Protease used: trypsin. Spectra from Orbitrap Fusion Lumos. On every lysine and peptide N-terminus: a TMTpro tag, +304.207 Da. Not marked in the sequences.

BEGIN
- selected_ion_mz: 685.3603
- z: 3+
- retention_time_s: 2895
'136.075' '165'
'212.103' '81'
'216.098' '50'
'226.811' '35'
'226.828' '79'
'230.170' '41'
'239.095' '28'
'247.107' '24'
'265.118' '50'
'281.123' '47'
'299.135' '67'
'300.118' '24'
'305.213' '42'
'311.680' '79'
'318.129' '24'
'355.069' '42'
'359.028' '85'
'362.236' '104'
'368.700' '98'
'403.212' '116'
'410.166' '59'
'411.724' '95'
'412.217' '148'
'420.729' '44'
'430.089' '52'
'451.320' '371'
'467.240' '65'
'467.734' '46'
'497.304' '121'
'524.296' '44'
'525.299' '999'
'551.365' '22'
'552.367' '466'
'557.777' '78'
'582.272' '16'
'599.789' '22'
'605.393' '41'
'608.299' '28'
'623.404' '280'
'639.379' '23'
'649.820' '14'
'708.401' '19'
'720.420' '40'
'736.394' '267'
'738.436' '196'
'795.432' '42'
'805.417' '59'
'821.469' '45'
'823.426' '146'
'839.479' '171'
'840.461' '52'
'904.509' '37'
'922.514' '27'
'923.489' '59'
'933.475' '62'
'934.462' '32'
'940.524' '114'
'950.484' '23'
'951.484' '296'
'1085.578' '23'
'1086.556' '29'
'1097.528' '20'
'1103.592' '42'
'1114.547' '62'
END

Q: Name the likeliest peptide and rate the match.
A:
#1 GYPNSQYTTDATK 0.99

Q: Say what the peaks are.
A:
y1: 451.320
y2: 552.367
y3: 623.404
y4: 738.436
y5: 839.479
y6: 940.524
y7: 1103.592
b1: 362.236
b2: 525.299
b4: 736.394
b5: 823.426
b6: 951.484
b7: 1114.547
y3-H2O: 605.393
y4-H2O: 720.420
y5-H2O: 821.469
y6-H2O: 922.514
y7-H2O: 1085.578
y7-NH3: 1086.556
b5-H2O: 805.417
b6-H2O: 933.475
b6-NH3: 934.462
b7-NH3: 1097.528
a2: 497.304
a4: 708.401
a5: 795.432
a6: 923.489
int PN: 212.103
int SQ: 216.098
int YT-H2O: 247.107
int YT: 265.118
int PNS-H2O: 281.123
int PNS: 299.135
int TTD-H2O: 300.118
int TTD: 318.129
imm(Y): 136.075
whole tag: 305.213

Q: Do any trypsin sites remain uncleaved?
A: There are none.

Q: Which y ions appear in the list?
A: y1, y2, y3, y4, y5, y6 and y7.

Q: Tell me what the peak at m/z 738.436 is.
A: m/z 738.436, ion y4, the last 4 residues (DATK), charge 1+.